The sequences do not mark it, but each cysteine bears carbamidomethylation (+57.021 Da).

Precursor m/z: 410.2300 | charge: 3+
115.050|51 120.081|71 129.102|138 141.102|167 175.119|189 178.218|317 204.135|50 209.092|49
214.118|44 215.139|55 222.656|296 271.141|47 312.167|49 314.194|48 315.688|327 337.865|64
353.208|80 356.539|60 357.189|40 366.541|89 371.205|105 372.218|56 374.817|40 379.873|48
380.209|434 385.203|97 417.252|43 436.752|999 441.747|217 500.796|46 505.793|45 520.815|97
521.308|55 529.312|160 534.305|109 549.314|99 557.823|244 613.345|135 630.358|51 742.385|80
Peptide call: NK[+114.0429]LEGEIRR
ID confidence: confident
Elemental formula: C50H89N19O17
Monoisotopic mass: 1227.6684 Da
Matched intensity: 57%
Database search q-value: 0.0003
Residues the ladder does not order: G5-E6, I7-R8
Interpreted peaks: 175.119 is y1, 222.656 is y3^2, 314.194 is y2-17, 315.688 is y5^2, 357.189 is b2, 371.205 is y6-18^2, 372.218 is y8^3, 380.209 is y6^2, 436.752 is y7^2, 549.314 is y8-17^2, 557.823 is y8^2, 613.345 is y5-17, 742.385 is y6-17

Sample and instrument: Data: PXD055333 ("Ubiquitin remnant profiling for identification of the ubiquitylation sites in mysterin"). The sample was obtained from Homo sapiens. Sample details: strain: HEK293T; material: cells; genotype: mysterin RING finger and RZ finger mutant (H4014N/H4509A) overexpression; extract: K-ε-GG ubiquitin remnant peptide enrichment. Enzymatic digestion was performed using trypsin. Acquired on Orbitrap Fusion Lumos with HCD.